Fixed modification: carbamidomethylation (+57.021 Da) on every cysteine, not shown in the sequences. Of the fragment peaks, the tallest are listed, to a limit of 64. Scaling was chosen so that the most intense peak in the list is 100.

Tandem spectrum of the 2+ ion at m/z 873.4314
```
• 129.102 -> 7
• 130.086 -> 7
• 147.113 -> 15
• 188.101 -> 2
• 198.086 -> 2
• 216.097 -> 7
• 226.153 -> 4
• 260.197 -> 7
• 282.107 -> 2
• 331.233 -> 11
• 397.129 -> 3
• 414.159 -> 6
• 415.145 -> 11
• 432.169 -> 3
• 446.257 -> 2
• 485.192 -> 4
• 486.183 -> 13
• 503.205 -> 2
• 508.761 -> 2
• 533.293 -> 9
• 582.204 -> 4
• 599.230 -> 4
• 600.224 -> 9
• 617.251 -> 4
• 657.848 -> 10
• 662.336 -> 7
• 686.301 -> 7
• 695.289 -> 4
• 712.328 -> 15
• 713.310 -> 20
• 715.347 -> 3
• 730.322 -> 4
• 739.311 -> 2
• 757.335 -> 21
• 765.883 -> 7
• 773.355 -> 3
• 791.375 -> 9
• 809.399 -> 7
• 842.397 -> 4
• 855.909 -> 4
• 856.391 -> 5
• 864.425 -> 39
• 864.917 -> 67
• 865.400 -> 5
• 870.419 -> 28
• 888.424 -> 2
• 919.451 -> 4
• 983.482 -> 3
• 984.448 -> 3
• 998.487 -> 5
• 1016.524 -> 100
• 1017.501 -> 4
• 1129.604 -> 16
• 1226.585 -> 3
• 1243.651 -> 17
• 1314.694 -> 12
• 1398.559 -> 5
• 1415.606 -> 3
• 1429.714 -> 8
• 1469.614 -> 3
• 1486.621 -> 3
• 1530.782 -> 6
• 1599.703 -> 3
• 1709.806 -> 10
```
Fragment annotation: 147.11 y1, 260.20 y2, 331.23 y3, 446.26 y4, 533.29 y5, 662.34 y6, 791.38 y7, 1016.52 y9, 508.76 y9²⁺, 1129.60 y10, 1243.65 y11, 1314.69 y12, 657.85 y12²⁺, 1429.71 y13, 1530.78 y14, 765.88 y14²⁺, 809.40 y15²⁺, 216.10 b2, 432.17 b4, 503.21 b5, 617.25 b6, 1415.61 b13, 129.10 y1-H2O, 130.09 y1-NH3, 773.36 y7-H2O, 198.09 b2-H2O, 414.16 b4-H2O, 415.15 b4-NH3, 485.19 b5-H2O, 486.18 b5-NH3, 600.22 b6-NH3, 712.33 b7-H2O, 713.31 b7-NH3, 188.10 a2, 864.43 parent-H2O²⁺, 864.92 parent-NH3²⁺, 226.15 int(PK), 686.30 int(PKEESD)
Possible peptides: {"QSTDANLPKEESDAIK": 0.99}
Modified residues: none
Chemical formula: C72H120N20O30
Theoretical neutral mass: 1744.8479 Da
Precursor error: +0.2 ppm
Intensity explained: 77%
Organism: Sordaria macrospora
Measured neutral mass: 1744.848 Da

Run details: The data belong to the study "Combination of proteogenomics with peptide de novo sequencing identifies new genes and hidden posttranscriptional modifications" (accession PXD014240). The origin of the sample is Sordaria macrospora. Proteolysis: trypsin.